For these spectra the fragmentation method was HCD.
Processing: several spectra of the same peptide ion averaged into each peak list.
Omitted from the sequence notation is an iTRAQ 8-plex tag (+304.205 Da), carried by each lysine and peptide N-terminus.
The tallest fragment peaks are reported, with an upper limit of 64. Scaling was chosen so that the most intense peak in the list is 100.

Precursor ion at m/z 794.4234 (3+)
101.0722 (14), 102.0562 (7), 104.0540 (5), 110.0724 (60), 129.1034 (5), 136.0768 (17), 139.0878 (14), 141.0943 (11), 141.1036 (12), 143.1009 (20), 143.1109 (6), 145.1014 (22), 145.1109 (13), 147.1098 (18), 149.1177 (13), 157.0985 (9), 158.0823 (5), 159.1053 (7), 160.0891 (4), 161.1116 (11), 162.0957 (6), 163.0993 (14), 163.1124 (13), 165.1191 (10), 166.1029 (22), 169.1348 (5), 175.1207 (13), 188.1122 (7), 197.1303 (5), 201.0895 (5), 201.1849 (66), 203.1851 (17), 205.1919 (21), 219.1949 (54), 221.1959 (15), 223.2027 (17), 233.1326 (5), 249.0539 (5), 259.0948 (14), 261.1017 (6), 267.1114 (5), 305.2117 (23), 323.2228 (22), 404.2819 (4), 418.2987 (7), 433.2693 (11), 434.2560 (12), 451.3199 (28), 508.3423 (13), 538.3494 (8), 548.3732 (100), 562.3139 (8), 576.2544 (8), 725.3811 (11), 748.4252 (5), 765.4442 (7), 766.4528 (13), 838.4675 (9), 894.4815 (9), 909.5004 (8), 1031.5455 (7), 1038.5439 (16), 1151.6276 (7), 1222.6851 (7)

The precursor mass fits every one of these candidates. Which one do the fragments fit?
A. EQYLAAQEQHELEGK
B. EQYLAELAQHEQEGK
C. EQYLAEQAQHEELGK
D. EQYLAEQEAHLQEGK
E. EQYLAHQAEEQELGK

B (EQYLAELAQHEQEGK). The number of matched b and y ions is 7 for A, 12 for B, 8 for C, 9 for D and 7 for E.

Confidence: almost certain
Matched peaks: 451.3199 = y1, 508.3423 = y2, 765.4442 = y4, 894.4815 = y5, 1031.5455 = y6, 434.2560 = b1, 562.3139 = b2, 725.3811 = b3, 838.4675 = b4, 909.5004 = b5, 1038.5439 = b6, 1151.6276 = b7, 101.0722 = immonium Q, 102.0562 = immonium E, 110.0724 = immonium H, 136.0768 = immonium Y, 305.2117 = tag ion